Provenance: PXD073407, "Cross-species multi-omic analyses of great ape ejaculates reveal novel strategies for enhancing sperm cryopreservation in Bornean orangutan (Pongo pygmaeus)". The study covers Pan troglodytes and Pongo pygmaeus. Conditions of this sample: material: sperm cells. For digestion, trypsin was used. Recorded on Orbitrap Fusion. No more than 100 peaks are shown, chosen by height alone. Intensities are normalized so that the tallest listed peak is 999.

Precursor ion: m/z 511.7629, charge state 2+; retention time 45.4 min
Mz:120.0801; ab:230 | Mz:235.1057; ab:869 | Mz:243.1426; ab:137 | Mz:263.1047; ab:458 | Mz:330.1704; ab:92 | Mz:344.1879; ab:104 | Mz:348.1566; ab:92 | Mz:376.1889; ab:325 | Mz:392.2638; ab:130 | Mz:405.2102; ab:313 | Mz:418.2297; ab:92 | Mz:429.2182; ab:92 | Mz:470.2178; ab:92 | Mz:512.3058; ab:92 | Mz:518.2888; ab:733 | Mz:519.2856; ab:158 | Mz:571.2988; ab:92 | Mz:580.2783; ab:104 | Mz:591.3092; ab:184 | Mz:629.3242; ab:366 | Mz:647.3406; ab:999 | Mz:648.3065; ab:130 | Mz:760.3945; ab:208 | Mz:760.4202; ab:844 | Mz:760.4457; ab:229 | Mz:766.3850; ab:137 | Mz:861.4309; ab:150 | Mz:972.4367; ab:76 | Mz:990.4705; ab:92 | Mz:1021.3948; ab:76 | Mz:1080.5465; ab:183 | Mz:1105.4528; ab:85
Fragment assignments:
405.2102	y3
518.2888	y4
647.3406	y5
760.4202	y6
263.1047	b2
376.1889	b3
629.3242	y5-H2O
235.1057	a2
120.0801	imm(F)
Candidate: DFLEITER (0.98)
Modifications: none
Formula: C45H71N11O16
Calculated mass: 1021.5080 Da
Bonds covered: 4 of 7
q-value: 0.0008
Source protein: Sperm microtubule inner protein 5 (SPMIP5, A0A2I3TF06)
Position in protein: 136-143
Measured neutral mass: 1021.511 Da